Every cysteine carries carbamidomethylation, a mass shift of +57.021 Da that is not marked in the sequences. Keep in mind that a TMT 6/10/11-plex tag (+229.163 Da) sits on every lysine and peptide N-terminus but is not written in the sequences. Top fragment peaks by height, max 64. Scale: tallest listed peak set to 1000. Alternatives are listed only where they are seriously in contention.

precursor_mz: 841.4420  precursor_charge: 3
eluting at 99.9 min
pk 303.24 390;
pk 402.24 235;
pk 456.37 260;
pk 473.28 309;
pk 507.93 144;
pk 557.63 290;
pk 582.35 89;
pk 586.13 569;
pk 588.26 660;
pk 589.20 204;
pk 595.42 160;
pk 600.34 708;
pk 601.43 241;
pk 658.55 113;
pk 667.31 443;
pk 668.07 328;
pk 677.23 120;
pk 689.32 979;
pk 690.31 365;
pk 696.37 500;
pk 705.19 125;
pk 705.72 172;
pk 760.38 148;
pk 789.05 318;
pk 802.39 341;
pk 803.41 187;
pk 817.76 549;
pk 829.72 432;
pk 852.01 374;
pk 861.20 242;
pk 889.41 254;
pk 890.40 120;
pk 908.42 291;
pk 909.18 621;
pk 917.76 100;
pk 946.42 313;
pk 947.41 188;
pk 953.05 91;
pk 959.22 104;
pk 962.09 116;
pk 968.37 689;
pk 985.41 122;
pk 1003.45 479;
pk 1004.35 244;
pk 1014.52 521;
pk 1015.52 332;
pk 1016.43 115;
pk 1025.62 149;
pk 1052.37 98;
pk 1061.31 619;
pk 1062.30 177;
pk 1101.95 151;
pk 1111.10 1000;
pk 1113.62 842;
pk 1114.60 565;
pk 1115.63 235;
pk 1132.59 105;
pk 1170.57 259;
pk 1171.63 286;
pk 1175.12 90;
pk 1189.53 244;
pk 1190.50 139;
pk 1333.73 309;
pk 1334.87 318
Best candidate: LIGSPPGYVGYGEGGSLTDAVQR - very high
Modified residues: only the fixed ones
Elemental formula: C109[13C]4H177N28[15N]O36
Calculated mass: 2521.3016 Da
Intensity explained: 77%
Cleavages seen: 16 of 22
Neutral mass: 2521.304 Da
Residues the ladder does not order: L1-I2, G3-S4, P5-Y8, Q22-R23
Fragment ions:
303.24,y2
402.24,y3
456.37,b2
473.28,y4
507.93,b8++
582.35,b4-H2O
588.26,y5
589.20,y5 iso1
595.42,y12++
600.34,b4
601.43,b4 iso1
658.55,b11-H2O++
667.31,b11++
677.23,y13++
689.32,y6
690.31,y6 iso1
696.37,b12++
705.72,y14++
760.38,b13++
789.05,b14++
802.39,y7
803.41,y7 iso1
817.76,b15++
852.01,b16-H2O++
861.20,b16++
889.41,y8
890.40,y8 iso1
908.42,b17-H2O++
917.76,b17++
946.42,y9
947.41,y9 iso1
953.05,y19-H2O++
962.09,y19++
968.37,b18++
985.41,y10-H2O
1003.45,y10
1004.35,y10 iso1
1014.52,b8
1015.52,b8 iso1
1025.62,b19++
1061.31,b20++
1113.62,b9
1114.60,b9 iso1
1132.59,y11
1170.57,b10
1189.53,y12
1190.50,y12 iso1
1333.73,b11
1334.87,b11 iso1

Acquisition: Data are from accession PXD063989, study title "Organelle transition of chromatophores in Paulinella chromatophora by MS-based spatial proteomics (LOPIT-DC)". The biological material was derived from Paulinella chromatophora. Recorded for this sample: material: cells; channels: 10 differential centrifugation fractions plus whole cell lysate. Protein digestion was performed with trypsin. How were the spectra acquired? On Orbitrap Fusion Lumos, using CID. Low-resolution MS/MS; allow 0.5 m/z on fragment masses.